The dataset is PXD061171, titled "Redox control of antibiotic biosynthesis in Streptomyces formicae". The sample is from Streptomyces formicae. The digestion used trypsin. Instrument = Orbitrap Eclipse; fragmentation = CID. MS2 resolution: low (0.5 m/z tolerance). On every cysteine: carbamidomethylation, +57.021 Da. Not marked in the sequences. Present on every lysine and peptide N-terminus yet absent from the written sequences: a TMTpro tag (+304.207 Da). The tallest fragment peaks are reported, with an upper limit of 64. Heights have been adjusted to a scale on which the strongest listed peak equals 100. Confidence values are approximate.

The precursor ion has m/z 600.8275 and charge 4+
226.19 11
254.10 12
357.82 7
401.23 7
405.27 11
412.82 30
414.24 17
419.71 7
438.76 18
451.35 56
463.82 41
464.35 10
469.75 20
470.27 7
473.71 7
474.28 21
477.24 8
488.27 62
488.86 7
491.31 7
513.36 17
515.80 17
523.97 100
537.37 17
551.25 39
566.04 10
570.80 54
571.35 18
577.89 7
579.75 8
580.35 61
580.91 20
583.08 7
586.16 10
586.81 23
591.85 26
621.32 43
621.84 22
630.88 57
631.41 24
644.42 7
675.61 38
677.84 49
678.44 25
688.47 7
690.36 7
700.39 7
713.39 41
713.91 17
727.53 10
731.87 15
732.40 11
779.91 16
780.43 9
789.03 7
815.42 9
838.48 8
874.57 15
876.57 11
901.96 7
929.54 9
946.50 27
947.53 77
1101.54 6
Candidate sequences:
1. ADLASGGVALTDSNPEFK - 0.99
Modified residues: only the fixed ones; Calculated mass: 2399.2829 Da; Error: -0.9 ppm; Matched intensity: 48%; Bond coverage: 13 of 17; Source protein: Nucleoside ABC transporter, periplasmic nucleoside-binding protein (KY5_5018, A0A291QET9); Neutral mass: 2399.281 Da
Labelled peaks:
226.19 y1(2+)
412.82 y4(2+)
451.35 y1
469.75 y5(2+)
491.31 b2
513.36 y6(2+)
523.97 b9(2+)
570.80 y7(2+)
580.35 b10(2+) or y2-H2O
621.32 y8(2+)
630.88 b11(2+)
675.61 b4
677.84 y9(2+)
688.47 b12(2+)
713.39 y10(2+)
727.53 y3
731.87 b13(2+)
779.91 b14-H2O(2+)
789.03 b14(2+)
876.57 b7
901.96 b16(2+)